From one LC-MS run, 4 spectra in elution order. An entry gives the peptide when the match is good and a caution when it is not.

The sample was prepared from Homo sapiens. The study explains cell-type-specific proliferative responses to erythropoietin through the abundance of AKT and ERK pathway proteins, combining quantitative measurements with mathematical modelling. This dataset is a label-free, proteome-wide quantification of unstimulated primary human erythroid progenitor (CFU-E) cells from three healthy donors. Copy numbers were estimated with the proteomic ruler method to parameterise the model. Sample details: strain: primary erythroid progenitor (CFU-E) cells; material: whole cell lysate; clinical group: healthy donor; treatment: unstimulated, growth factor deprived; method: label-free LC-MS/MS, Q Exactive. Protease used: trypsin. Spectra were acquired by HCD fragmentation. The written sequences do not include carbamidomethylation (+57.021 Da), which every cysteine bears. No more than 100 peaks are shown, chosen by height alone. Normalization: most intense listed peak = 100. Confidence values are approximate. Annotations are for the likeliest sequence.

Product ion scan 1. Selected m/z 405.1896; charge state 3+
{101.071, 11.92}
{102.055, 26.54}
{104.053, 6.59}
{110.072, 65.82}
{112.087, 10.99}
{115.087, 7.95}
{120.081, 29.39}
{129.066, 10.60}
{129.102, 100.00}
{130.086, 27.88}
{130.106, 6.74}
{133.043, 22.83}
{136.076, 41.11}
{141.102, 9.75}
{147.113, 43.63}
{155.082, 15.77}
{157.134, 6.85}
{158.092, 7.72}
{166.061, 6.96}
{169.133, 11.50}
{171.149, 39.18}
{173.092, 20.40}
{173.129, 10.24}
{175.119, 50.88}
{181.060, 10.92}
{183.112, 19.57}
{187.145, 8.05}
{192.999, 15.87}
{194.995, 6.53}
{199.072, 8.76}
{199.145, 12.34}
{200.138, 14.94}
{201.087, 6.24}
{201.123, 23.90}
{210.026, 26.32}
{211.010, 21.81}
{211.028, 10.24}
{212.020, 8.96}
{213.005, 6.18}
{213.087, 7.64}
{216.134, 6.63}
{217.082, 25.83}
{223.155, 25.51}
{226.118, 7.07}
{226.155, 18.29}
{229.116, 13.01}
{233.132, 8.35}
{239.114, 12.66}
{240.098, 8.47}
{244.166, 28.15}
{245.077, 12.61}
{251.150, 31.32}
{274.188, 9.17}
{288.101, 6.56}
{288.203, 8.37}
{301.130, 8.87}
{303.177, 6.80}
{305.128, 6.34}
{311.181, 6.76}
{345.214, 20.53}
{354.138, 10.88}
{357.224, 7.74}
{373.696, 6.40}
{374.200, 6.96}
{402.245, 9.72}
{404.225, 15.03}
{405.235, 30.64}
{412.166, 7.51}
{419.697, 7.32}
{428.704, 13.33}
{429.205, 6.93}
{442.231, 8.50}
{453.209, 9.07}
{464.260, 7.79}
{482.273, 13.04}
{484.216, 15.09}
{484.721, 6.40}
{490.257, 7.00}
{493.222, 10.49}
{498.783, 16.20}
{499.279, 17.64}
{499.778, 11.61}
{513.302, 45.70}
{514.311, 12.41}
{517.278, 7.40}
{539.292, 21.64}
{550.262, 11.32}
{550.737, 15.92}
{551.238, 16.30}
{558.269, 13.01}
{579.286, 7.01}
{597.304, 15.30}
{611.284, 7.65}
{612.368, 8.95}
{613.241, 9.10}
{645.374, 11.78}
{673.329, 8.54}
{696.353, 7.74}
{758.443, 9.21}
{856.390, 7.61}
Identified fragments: 147.113 -> y1 +K, 244.166 -> y2 +P, 345.214 -> y3 +T, 482.273 -> y4 +H, 597.304 -> y5 +D, 856.390 -> y7 +CV, 428.704 -> y7^2, 493.222 -> y8^2 +E, 550.737 -> y9^2 +N[+0.9840], 229.116 -> b2 +LN[+0.9840], 129.102 -> y1-18, 130.086 -> y1-17, 226.155 -> y2-18, 464.260 -> y4-18, 579.286 -> y5-18, 419.697 -> y7-18^2, 484.216 -> y8-18^2, 201.123 -> a2, 354.138 -> int. DHT, 453.209 -> int. VDHT, 102.055 -> immonium E, 110.072 -> immonium H, 133.043 -> immonium C(cam), 130.106 -> y1-18 13C, 429.205 -> y7^2 13C, 484.721 -> y8-18^2 13C, 551.238 -> y9^2 13C
Putative peptide: LN[+0.9840]ECVDHTPK
Chance of being right: 99%
Other contenders: none close

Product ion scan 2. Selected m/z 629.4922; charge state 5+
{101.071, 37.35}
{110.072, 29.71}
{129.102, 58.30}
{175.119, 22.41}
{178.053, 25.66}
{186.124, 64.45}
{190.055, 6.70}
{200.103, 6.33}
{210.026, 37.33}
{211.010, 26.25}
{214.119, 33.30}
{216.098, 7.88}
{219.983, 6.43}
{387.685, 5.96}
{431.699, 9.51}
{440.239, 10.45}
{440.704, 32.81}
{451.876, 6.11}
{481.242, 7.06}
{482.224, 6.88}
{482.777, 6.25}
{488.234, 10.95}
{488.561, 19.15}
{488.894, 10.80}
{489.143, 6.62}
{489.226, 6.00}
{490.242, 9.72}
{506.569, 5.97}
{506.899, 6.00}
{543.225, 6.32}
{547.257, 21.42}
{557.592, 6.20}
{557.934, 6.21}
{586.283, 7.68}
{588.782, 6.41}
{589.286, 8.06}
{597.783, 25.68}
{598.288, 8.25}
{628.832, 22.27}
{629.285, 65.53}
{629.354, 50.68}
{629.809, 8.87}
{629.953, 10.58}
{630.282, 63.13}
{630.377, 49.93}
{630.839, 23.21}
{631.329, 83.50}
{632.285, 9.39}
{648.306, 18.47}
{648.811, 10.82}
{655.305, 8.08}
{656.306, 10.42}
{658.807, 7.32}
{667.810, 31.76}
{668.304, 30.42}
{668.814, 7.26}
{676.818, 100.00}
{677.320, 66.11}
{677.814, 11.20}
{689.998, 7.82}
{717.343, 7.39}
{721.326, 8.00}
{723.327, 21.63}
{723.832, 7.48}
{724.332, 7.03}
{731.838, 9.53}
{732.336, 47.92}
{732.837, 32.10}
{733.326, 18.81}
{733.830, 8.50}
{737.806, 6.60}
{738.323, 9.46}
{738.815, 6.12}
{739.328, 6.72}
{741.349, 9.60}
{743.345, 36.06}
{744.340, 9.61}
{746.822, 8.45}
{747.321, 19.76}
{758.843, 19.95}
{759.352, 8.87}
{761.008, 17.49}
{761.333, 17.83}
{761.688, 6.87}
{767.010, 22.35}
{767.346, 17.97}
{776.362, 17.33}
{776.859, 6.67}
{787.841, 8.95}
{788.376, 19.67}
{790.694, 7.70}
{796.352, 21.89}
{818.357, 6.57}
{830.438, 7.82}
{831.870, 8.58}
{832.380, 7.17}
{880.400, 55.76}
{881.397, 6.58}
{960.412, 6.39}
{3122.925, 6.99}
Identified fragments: 175.119 -> y1 +R, 440.239 -> y4 +HAG, 656.306 -> y6 +SE, 743.345 -> y7 +S, 880.400 -> y8 +H, 440.704 -> y8^2, 490.242 -> y9^2 +V, 547.257 -> y10^2 +N, 597.783 -> y11^2 +T, 648.306 -> y12^2 +T, 676.818 -> y13^2 +G, 776.362 -> y15^2 +AQ, 689.998 -> y20^3, 214.119 -> b2 +NV, 586.283 -> b5 +KED, 387.685 -> b7^2 +ST, 960.412 -> b9 +AD, 746.822 -> b14^2, 796.352 -> b15^2 +V, 831.870 -> b16^2 +A, 431.699 -> y8-18^2, 481.242 -> y9-18^2, 588.782 -> y11-18^2, 667.810 -> y13-18^2, 731.838 -> y14-18^2, 732.336 -> y14-17^2, 655.305 -> b6-18, 737.806 -> b14-18^2, 738.323 -> b14-17^2, 787.841 -> b15-17^2, 186.124 -> a2, 200.103 -> int. AQ, 216.098 -> int. TN, 101.071 -> immonium Q, 110.072 -> immonium H, 589.286 -> y11-18^2 13C, 598.288 -> y11^2 13C, 648.811 -> y12^2 13C, 677.320 -> y13^2 13C, 732.837 -> y14-17^2 13C, 747.321 -> b14^2 13C, 776.859 -> y15^2 13C, 881.397 -> y8 13C
Putative peptide: NVKEDSTADDSKDSVAQGTTNVHSSEHAGR via the M+1 peak
Chance of being right: 90%
Other contenders: none close

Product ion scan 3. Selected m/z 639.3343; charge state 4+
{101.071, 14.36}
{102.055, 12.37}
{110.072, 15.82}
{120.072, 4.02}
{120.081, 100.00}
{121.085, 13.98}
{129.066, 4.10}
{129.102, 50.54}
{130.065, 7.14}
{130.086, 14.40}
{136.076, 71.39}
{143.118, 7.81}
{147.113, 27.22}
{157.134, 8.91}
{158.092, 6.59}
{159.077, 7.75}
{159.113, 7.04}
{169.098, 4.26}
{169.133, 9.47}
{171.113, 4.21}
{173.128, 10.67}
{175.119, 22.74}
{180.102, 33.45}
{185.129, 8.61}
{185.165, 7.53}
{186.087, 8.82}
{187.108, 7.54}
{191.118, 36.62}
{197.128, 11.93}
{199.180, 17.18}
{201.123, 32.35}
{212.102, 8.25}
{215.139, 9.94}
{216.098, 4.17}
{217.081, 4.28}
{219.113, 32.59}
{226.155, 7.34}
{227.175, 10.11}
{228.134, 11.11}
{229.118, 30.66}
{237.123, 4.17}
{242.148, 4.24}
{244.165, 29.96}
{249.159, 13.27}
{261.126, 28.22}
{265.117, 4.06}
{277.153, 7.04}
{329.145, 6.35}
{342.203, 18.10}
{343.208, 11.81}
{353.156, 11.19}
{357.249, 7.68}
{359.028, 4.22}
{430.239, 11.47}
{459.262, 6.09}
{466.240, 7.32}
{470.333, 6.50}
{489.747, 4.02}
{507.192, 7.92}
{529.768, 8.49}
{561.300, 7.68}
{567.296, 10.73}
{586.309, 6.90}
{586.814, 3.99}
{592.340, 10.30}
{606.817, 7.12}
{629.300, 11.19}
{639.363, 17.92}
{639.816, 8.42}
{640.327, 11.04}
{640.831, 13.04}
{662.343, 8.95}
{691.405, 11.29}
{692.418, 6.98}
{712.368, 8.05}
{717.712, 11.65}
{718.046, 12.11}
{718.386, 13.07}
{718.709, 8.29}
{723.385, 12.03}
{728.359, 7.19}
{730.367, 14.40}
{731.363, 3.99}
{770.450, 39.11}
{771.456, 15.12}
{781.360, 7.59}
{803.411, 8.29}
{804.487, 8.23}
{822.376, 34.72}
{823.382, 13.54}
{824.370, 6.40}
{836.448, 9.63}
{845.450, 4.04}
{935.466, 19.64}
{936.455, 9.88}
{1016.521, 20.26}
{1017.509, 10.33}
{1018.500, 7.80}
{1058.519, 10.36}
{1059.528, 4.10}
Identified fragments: 175.119 -> y1 +R, 430.239 -> y4 +SPA, 567.296 -> y5 +H, 730.367 -> y6 +Y, 1058.519 -> y9 +SQL, 529.768 -> y9^2, 586.309 -> y10^2 +L, 219.113 -> b2 +FA, 158.092 -> y1-17, 191.118 -> a2, 101.071 -> immonium Q, 110.072 -> immonium H, 120.081 -> immonium F, 136.076 -> immonium Y, 121.085 -> immonium F 13C, 586.814 -> y10^2 13C, 731.363 -> y6 13C, 1059.528 -> y9 13C
Putative peptide: FAAN[+0.9840]PNQNKNVALLSQLYHSPAR
Chance of being right: 20%
Other contenders: FAANPNQNKN[+0.9840]VALLSQLYHSPAR (confidence 20%); FAANPN[+0.9840]QNKNVALLSQLYHSPAR (confidence 20%); FAANPNQN[+0.9840]KNVALLSQLYHSPAR (confidence 20%); another sequence or form (confidence 20%)
The fragments leave the site open.

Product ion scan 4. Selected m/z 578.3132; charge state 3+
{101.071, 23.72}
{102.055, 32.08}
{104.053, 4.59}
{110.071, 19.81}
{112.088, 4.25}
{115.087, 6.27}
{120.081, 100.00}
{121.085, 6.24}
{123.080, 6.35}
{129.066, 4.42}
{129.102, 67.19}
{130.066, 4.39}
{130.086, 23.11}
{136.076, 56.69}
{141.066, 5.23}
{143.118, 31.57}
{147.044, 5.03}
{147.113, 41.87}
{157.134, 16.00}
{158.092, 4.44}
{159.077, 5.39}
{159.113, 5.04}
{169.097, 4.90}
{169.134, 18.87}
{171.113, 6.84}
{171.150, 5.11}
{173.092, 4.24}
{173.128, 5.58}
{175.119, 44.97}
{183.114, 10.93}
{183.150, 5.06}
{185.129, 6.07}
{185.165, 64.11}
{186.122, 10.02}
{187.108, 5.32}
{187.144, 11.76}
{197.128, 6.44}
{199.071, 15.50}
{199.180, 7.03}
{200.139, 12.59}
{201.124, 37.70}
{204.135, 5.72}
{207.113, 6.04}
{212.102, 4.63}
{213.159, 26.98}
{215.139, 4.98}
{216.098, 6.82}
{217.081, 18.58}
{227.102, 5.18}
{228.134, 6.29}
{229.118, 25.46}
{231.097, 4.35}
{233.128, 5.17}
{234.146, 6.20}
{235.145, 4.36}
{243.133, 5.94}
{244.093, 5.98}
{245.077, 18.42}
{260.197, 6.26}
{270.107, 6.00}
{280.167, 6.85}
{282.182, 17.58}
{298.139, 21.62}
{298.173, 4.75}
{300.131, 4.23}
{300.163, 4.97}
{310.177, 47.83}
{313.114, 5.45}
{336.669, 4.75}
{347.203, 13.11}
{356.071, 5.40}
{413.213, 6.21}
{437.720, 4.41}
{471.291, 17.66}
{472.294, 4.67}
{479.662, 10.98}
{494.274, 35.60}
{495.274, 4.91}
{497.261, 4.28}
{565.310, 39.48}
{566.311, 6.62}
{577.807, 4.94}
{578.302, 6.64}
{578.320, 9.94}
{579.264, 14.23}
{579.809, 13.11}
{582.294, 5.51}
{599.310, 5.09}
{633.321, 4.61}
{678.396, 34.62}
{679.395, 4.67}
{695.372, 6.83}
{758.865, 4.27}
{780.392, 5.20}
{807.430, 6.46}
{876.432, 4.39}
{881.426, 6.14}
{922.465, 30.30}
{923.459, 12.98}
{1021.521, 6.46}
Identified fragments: 175.119 -> y1 +R, 347.203 -> y3 +TA, 494.274 -> y4 +F, 565.310 -> y5 +A, 678.396 -> y6 +L, 807.430 -> y7 +E, 922.465 -> y8 +N[+0.9840], 1021.521 -> y9 +V, 213.159 -> b2 +VI, 599.310 -> b6, 158.092 -> y1-17, 582.294 -> b6-17, 695.372 -> b7-17, 185.165 -> a2, 300.131 -> int. GNQ, 413.213 -> int. IGNQ, 101.071 -> immonium Q, 102.055 -> immonium E, 112.088 -> immonium R-17, 120.081 -> immonium F, 121.085 -> immonium F 13C, 495.274 -> y4 13C, 566.311 -> y5 13C, 679.395 -> y6 13C
Putative peptide: VIGNQSLVN[+0.9840]ELAFTAR
Chance of being right: 98%
Other contenders: none close